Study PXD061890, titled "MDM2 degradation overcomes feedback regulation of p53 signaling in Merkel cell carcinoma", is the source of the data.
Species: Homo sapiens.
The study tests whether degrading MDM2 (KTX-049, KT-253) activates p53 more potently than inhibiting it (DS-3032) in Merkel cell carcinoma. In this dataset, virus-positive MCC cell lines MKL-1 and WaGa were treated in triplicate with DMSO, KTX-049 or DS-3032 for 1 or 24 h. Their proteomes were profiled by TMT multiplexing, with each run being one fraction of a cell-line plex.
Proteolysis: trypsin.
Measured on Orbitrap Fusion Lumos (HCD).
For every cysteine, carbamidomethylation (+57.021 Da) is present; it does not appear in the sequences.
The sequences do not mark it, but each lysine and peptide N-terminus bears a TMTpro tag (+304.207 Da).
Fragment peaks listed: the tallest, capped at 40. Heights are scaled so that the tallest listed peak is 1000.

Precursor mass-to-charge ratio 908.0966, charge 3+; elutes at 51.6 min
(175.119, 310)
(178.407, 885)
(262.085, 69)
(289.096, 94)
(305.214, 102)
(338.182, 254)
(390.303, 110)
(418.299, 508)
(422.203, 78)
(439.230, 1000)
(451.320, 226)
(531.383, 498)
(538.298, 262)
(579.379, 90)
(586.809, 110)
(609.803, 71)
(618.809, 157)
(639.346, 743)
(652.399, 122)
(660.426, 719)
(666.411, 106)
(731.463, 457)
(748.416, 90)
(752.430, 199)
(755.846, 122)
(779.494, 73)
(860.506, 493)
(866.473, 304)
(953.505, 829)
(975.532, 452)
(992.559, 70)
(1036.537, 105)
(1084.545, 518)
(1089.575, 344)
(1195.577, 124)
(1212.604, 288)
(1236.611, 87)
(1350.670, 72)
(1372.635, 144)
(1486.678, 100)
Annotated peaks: 175.119 = y1 +R, 338.182 = y2 +Y, 439.230 = y3 +T, 538.298 = y4 +V, 639.346 = y5 +T, 752.430 = y6 +I, 866.473 = y7 +N, 953.505 = y8 +S, 1084.545 = y9 +M, 1212.604 = y10 +Q, 1372.635 = y11 +C, 1486.678 = y12 +N, 418.299 = b1 +L, 531.383 = b2 +I, 660.426 = b3 +E, 731.463 = b4 +A, 860.506 = b5 +E, 975.532 = b6 +D, 1089.575 = b7 +N, 1236.611 = b8 +M[Oxidation], 422.203 = y3-NH3, 1195.577 = y10-NH3, 390.303 = a1, 262.085 = int(NM[Oxidation]), 289.096 = int(CQ), 305.214 = tag ion
Sequence: LIEAEDNM[Oxidation]NCQMSNITVTYR [99%]
Modifications: oxidation on M8 | Formula: C106[13C]7H185N29[15N]2O40S3 | Calculated monoisotopic mass: 2721.2733 Da | Precursor error: -1.9 ppm | Cleavages seen: 19 of 19 | Organism: Homo sapiens | Stretches of unproven order: none